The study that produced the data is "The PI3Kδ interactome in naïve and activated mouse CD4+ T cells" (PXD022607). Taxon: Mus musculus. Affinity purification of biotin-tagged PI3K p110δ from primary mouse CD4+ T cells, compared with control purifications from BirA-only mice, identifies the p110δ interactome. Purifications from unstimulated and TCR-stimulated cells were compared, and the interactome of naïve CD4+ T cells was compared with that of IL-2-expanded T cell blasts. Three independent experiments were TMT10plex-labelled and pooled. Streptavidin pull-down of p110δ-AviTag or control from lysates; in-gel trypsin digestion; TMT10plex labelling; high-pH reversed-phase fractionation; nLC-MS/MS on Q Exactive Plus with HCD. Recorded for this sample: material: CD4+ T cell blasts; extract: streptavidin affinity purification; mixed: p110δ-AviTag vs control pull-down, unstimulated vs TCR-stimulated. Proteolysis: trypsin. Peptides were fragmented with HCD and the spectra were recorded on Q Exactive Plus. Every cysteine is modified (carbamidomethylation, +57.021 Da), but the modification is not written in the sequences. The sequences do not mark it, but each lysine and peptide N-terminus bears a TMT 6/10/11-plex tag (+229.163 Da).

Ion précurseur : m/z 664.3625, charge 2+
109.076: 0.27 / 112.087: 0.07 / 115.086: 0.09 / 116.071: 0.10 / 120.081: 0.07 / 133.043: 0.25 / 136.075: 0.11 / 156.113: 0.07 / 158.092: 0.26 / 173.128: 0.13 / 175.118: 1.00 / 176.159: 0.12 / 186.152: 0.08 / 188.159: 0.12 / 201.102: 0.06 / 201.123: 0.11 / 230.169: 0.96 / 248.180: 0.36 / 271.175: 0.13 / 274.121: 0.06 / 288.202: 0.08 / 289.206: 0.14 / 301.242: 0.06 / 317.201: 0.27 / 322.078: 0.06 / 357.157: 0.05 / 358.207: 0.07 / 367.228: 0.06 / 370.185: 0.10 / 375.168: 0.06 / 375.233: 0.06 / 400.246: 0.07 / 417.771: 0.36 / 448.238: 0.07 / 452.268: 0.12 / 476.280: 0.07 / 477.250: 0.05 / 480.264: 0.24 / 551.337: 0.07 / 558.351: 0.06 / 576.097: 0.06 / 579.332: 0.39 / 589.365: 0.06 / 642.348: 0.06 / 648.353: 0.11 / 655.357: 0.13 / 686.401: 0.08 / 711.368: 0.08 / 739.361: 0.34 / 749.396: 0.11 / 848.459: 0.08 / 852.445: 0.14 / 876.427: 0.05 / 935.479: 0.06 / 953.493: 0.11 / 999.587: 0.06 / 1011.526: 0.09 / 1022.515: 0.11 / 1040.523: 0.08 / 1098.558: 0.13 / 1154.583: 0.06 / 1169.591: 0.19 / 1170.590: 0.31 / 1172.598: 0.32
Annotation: 175.118 y1, 288.202 y2, 375.233 y3, 476.280 y4, 589.365 y5, 749.396 y6, 848.459 y7, 1011.526 y8, 317.201 b1, 480.264 b2, 579.332 b3, 739.361 b4, 852.445 b5, 953.493 b6, 1040.523 b7, 158.092 y1-NH3, 271.175 y2-NH3, 358.207 y3-NH3, 935.479 b6-H2O, 1022.515 b7-H2O, 289.206 a1, 452.268 a2, 551.337 a3, 711.368 a4, 655.357 p-H2O^2+, 173.128 internal-SL-CO, 201.123 internal-SL, 274.121 internal-CL, 357.157 internal-CLT-H2O, 375.168 internal-CLT, 112.087 immonium R-NH3, 133.043 immonium C(cam), 136.075 immonium Y, 230.169 tag ion
Best match: SYVCLTSLR 99%
Mods: only the fixed ones
Formula: C55[13C]4H99N14[15N]O17S
Precursor mass error: -4.8 ppm
Bonds covered: 8 of 8
Species: Mus musculus
Precursor neutral mass: 1326.710 Da
Order taken from the database: none